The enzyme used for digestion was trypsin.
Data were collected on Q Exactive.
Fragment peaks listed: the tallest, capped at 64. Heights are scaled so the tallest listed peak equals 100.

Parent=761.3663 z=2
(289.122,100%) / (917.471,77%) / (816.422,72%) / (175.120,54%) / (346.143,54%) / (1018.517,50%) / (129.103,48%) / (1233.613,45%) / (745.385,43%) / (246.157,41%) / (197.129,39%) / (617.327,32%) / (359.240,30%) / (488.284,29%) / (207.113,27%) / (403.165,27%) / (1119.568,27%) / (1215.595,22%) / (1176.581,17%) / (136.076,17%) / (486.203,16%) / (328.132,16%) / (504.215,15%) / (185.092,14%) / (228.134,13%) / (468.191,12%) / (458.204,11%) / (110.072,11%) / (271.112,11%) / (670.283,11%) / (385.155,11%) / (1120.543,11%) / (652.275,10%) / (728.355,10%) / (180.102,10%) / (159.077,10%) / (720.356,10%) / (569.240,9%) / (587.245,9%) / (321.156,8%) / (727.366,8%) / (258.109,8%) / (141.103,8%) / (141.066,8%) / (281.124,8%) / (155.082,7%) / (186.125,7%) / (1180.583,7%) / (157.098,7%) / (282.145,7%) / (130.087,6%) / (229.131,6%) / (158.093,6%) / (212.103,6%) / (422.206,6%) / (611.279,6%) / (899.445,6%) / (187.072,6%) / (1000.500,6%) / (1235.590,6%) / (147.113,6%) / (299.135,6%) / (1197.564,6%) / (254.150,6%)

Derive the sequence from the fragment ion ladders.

The 2+ precursor at m/z 761.3663 corresponds to a neutral mass of 1520.718 Da.

The y-ion series, read from the C-terminus, with a start of 19.018 (water plus a proton):
y1 175.120: +156.102 = R
y2 246.157: +71.037 = A
y3 359.240: +113.083 = L/I
y4 488.284: +129.044 = E
y5 617.327: +129.043 = E
y6 745.385: +128.058 = Q
y7 816.422: +71.037 = A
y8 917.471: +101.049 = T
y9 1018.517: +101.046 = T
y10 1119.568: +101.051 = T
y11 1176.581: +57.013 = G
y12 1233.613: +57.032 = G
From the final y ion to the whole peptide (MH+): 288.11 = a stretch that the mass alone does not identify

Starting from a proton (1.007), the b series reads from the N-terminus:
b(n) 289.122: +288.115 = a stretch that the mass alone does not identify
b(n) 346.143: +57.021 = G
b(n) 403.165: +57.022 = G
b(n) 504.215: +101.050 = T

Partial sequence: (288.115 Da)GGTTTAQEELAR. Each L may be isoleucine.

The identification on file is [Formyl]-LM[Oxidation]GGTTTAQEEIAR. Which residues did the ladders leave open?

Gap 288.115 -> [Formyl]-LM[Oxidation] (288.114)
Calculated mass 1520.714 Da; observed 1520.718 Da.

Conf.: probable
Peak labels: 141.066 = internal GT-H2O | 158.093 = y1-NH3 | 159.077 = internal GT | 175.120 = y1 | 229.131 = y2-NH3 | 246.157 = y2 | 258.109 = internal QE | 271.112 = b2-H2O | 282.145 = b3-CH4SO | 289.122 = b2 | 328.132 = b3-H2O | 346.143 = b3 | 359.240 = y3 | 385.155 = b4-H2O | 403.165 = b4 | 486.203 = b5-H2O | 488.284 = y4 | 504.215 = b5 | 587.245 = b6-H2O | 617.327 = y5 | 728.355 = y6-NH3 | 745.385 = y6 | 816.422 = y7 | 917.471 = y8 | 1000.500 = y9-H2O | 1018.517 = y9 | 1119.568 = y10 | 1176.581 = y11 | 1215.595 = y12-H2O | 1233.613 = y12